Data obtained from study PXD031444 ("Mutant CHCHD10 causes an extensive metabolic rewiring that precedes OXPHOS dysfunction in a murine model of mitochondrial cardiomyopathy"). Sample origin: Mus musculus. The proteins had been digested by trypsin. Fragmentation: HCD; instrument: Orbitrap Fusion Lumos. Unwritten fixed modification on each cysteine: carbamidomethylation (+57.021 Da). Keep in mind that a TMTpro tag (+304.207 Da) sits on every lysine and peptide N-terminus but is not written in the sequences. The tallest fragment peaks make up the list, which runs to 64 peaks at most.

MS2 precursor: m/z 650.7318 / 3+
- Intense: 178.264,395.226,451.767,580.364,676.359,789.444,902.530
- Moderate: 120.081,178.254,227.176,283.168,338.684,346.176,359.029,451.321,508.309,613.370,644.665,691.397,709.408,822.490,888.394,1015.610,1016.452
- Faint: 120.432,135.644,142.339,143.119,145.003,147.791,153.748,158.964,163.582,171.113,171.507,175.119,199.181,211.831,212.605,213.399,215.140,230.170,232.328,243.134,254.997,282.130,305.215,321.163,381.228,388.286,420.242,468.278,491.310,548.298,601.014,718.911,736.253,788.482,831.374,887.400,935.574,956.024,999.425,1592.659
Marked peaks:
676.359  b3
789.444  b4
902.530  b5
580.364  y2
451.321  y1
709.408  y3
1015.610  b6
822.490  y4
691.397  y3-H2O
227.176  internal IL
199.181  internal IL-CO
243.134  internal LE
935.574  y5
420.242  b1
305.215  cleaved tag
548.298  b2
215.140  internal LE-CO
ID: DQQILLLLEEK
Conf.: 0.99
Modified residues: only the fixed ones
Calculated mass: 1949.1694 Da
Bonds covered: 10 of 10
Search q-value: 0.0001
Source protein: A-kinase anchor protein 13 (Akap13, E9Q394)
Residues: 2332-2342
Order not fixed by the main ion series: none